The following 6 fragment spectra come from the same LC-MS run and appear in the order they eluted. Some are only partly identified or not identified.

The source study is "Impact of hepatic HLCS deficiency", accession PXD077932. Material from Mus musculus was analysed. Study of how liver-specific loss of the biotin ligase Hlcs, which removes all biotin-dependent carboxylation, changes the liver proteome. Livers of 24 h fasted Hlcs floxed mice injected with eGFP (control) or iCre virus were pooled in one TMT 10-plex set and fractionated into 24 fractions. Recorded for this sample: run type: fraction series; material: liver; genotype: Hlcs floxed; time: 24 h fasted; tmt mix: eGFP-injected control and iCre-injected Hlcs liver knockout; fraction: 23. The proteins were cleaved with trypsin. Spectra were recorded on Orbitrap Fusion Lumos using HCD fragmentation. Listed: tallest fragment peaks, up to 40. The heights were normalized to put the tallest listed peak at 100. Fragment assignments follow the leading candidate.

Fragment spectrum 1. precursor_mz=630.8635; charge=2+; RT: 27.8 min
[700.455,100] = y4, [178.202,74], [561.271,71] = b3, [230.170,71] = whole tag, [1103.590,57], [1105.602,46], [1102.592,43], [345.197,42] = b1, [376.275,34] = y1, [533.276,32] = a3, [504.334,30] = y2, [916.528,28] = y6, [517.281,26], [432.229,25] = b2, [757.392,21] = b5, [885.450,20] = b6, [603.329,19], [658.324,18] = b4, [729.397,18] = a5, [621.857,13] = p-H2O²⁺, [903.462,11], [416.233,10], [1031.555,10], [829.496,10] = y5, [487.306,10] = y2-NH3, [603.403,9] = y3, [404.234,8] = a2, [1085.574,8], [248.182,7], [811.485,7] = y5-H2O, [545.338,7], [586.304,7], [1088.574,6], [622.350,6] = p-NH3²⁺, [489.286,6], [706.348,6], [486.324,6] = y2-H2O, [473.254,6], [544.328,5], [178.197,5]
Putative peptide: (tmt)-DSEPVQK(tmt)
Reliability: secure
Alternative assignments: n/a

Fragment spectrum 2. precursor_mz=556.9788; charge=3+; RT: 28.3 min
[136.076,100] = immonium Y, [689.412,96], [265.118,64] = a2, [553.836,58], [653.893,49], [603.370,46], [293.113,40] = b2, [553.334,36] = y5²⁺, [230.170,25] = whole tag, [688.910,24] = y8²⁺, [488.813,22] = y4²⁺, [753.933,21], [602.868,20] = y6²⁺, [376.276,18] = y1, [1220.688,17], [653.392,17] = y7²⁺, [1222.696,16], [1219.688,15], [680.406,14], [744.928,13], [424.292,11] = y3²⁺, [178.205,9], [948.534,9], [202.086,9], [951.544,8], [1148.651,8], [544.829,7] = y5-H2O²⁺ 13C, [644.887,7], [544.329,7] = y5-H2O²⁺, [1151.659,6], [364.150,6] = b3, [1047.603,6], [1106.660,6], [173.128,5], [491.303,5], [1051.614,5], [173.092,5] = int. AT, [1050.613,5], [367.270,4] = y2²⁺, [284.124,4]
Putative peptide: YEATVEENK(tmt)K(tmt)
Reliability: secure
Alternative assignments: n/a

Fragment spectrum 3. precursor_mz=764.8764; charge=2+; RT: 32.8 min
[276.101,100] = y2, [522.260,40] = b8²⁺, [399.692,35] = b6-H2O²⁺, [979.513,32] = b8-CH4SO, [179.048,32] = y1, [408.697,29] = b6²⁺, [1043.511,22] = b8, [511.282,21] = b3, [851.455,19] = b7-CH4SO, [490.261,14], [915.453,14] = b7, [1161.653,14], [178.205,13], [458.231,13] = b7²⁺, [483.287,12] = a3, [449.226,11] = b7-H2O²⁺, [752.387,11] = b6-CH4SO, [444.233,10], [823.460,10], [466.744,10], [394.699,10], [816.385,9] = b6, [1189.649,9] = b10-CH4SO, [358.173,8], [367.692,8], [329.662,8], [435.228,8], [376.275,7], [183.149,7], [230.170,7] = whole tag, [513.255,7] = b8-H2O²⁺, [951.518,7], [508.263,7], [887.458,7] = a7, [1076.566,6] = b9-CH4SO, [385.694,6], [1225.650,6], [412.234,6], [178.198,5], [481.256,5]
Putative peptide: (tmt)-GSHM(ox)GTVQPIPC(cam)
Reliability: secure
Alternative assignments: n/a

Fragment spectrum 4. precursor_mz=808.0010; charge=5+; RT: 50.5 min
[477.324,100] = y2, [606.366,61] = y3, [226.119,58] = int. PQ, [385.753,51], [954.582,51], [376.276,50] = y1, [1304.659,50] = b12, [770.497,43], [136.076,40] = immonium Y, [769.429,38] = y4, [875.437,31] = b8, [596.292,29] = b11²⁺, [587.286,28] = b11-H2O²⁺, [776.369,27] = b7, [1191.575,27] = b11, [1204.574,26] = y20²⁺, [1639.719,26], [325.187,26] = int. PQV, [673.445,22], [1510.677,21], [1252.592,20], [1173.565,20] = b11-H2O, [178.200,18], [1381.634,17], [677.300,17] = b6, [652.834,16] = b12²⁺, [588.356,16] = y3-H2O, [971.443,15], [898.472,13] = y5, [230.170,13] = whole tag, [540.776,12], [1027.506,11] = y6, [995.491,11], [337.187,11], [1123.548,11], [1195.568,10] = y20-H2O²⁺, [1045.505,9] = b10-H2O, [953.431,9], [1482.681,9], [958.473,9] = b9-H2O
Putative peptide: SDVTHHVVTSQLPQVPSGAGSRPVGEQEEEEYETK(tmt)
Reliability: probable
Alternative assignments: n/a

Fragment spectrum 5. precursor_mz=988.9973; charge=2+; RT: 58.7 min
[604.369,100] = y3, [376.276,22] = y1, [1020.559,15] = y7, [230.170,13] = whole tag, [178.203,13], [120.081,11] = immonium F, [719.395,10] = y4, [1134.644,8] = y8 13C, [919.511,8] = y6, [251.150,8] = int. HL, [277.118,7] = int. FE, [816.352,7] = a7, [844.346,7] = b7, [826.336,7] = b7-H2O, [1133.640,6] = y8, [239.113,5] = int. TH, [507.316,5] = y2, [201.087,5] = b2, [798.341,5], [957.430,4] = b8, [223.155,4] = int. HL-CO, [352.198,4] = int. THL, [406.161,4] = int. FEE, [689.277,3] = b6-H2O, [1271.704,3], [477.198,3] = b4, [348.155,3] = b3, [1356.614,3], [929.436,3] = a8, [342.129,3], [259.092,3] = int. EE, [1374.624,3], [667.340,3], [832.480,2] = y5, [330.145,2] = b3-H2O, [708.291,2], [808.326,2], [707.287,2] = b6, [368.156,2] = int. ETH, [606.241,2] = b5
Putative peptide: EAFEETHLTSLDPMK(tmt)
Reliability: secure
Alternative assignments: n/a

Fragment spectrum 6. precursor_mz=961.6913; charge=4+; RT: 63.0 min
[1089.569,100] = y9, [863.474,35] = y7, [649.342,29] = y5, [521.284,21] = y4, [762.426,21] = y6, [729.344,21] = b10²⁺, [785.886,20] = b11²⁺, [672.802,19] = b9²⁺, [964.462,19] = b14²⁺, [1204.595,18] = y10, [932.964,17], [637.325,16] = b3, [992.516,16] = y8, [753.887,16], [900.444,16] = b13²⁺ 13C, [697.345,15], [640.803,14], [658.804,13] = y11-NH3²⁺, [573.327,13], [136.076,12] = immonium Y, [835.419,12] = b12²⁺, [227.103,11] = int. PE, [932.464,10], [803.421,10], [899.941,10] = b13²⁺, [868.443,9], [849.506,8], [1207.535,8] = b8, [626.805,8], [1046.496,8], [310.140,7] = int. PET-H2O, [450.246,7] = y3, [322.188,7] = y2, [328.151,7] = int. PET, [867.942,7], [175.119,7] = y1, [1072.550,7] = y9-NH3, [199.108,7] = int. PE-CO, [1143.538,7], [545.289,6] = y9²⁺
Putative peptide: (tmt)-MM(diox)LPPEC(cam)SHLLVEEYM(ox)GDTEDPETLQAQFR
Reliability: uncertain
Alternative assignments: (tmt)-M(diox)MLPPEC(cam)SHLLVEEYM(ox)GDTEDPETLQAQFR (uncertain)
Same sequence; the site is what is uncertain.